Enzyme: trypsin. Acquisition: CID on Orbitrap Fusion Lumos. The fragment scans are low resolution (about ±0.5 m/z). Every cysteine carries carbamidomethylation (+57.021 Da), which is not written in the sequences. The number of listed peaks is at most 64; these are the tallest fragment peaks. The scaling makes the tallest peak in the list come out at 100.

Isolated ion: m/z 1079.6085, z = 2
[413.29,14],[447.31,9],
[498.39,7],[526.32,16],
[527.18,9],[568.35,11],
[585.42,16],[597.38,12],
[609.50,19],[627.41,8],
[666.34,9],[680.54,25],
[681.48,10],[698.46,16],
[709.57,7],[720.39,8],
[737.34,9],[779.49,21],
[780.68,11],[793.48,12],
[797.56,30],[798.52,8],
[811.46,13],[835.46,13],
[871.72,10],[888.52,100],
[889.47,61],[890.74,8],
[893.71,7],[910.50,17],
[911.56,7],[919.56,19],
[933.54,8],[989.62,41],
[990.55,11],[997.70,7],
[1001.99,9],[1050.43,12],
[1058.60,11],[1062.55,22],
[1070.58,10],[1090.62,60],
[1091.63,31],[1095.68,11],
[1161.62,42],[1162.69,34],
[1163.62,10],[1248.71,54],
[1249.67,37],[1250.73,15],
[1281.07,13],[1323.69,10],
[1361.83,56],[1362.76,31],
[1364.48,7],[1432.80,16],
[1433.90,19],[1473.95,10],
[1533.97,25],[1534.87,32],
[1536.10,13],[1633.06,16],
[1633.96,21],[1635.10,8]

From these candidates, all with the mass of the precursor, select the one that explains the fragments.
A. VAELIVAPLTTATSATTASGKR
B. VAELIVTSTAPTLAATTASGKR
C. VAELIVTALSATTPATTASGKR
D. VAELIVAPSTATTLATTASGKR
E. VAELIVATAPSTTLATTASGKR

Which one? C, VAELIVTALSATTPATTASGKR. The number of matched b and y ions is 9 for A, 7 for B, 17 for C, 7 for D and 10 for E.

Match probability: 0.99
Ion assignments:
* 447.31 = y4
* 720.39 = y7
* 888.52 = y9
* 989.62 = y10
* 1090.62 = y11
* 1161.62 = y12
* 1248.71 = y13
* 1361.83 = y14
* 1432.80 = y15
* 1533.97 = y16
* 1633.06 = y17
* 413.29 = b4
* 526.32 = b5
* 797.56 = b8
* 910.50 = b9
* 997.70 = b10
* 709.57 = b7-NH3
* 779.49 = b8-H2O
* 893.71 = b9-NH3
* 498.39 = a5
* 597.38 = a6
* 698.46 = a7
* 1070.58 = precursor-H2O^2+
* 780.68 = b8-H2O isotope
* 798.52 = b8 isotope
* 889.47 = y9 isotope
* 911.56 = b9 isotope
* 990.55 = y10 isotope
* 1091.63 = y11 isotope
* 1162.69 = y12 isotope
* 1249.67 = y13 isotope
* 1362.76 = y14 isotope